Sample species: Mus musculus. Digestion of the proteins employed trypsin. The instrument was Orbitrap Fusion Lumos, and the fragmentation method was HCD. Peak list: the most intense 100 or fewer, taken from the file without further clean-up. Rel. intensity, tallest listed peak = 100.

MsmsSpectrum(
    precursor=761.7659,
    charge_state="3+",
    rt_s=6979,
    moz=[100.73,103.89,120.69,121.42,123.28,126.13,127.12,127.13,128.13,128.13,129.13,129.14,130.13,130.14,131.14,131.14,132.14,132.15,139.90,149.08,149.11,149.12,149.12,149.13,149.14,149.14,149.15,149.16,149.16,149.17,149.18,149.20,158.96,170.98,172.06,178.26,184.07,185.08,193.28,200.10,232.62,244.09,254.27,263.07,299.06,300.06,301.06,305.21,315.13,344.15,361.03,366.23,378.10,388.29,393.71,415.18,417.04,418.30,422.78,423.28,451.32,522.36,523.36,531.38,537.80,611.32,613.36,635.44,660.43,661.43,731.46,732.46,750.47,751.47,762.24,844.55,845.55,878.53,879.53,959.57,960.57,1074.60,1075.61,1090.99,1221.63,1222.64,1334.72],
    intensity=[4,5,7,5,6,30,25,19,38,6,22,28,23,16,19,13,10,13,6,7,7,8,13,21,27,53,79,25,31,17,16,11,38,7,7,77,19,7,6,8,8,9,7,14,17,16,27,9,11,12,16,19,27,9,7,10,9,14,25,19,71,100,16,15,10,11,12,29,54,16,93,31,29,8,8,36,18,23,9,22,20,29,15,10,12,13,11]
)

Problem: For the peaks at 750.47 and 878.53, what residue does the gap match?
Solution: Spacing 128.06 -> glutamine (Q), residue mass 128.06.

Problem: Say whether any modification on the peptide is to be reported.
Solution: Yes, the peptide has a TMTpro tag on the N-terminus, oxidation on M8 and a TMTpro tag on K15.

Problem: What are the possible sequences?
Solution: {"[+304.2071]-LLEALDDM[+15.9949]LAQDIAK[+304.2071]": 0.99}

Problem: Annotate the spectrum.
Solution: 126.13 tag reporter, 127.12 tag reporter, 127.13 tag reporter, 128.13 tag reporter, 128.13 tag reporter, 129.13 tag reporter, 129.14 tag reporter, 130.13 tag reporter, 130.14 tag reporter, 131.14 tag reporter, 131.14 tag reporter, 132.14 tag reporter, 132.15 tag reporter, 200.10 int(AQ), 244.09 int(QD), 263.07 int(DM[+15.9949]), 305.21 whole tag, 315.13 int(AQD), 344.15 int(LDD), 378.10 int(DDM[+15.9949]), 415.18 int(ALDD), 418.30 b1, 451.32 y1, 522.36 y2, 523.36 y2 13C, 531.38 b2, 635.44 y3, 660.43 b3, 661.43 b3 13C, 731.46 b4, 732.46 b4 13C, 750.47 y4, 751.47 y4 13C, 844.55 b5, 845.55 b5 13C, 878.53 y5, 879.53 y5 13C, 959.57 b6, 960.57 b6 13C, 1074.60 b7, 1075.61 b7 13C, 1221.63 b8, 1222.64 b8 13C, 1334.72 b9

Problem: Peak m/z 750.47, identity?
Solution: Peak at m/z 750.47, assigned y4: the last 4 residues (DIAK), charge 1+.

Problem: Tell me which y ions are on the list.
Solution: y1, y2, y3, y4 and y5.

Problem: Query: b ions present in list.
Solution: b1, b2, b3, b4, b5, b6, b7, b8 and b9.

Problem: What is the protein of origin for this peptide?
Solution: EH domain-containing protein 2 (Ehd2, Q8BH64), residues 378 to 392.